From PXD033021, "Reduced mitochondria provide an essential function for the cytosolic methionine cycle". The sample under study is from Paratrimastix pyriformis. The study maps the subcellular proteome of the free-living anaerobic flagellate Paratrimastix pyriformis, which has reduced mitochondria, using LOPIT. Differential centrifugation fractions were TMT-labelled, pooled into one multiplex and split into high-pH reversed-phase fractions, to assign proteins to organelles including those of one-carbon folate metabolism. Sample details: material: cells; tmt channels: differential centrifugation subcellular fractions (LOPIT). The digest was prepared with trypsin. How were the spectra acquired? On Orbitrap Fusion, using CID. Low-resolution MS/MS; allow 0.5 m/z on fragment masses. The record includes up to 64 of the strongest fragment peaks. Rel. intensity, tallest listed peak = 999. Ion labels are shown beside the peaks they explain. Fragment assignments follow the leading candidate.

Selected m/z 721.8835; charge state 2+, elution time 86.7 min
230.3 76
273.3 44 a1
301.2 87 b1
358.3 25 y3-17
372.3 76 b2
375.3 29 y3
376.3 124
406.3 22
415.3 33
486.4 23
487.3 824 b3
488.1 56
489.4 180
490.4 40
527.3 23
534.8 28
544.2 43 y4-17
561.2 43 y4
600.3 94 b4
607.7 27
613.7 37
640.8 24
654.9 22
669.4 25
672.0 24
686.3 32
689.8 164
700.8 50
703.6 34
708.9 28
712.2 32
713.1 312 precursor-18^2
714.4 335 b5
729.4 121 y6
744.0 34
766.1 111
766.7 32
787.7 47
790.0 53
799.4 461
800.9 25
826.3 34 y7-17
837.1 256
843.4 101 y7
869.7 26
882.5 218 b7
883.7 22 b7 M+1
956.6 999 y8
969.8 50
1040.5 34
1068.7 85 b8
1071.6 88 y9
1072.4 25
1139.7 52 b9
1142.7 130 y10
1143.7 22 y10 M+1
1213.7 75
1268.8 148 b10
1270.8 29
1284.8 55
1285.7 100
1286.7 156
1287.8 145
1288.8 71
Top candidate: [TMT6plex]-AADLNPAWAER (prob. 0.99)
Modifications: a TMT 6/10/11-plex tag on the N-terminus
Chemical formula: C61[13C]4H100N17[15N]O19
Monoisotopic mass: 1441.7517 Da
Error: +0.5 ppm
Matched intensity: 58%
Cleavages seen: 9 of 10
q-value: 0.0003
From protein: C2 domain-containing protein (PAPYR_905, A0ABQ8UT28)
Protein positions: 669-679
Organism: Paratrimastix pyriformis
Neutral mass: 1441.752 Da
Order taken from the database: P6-A7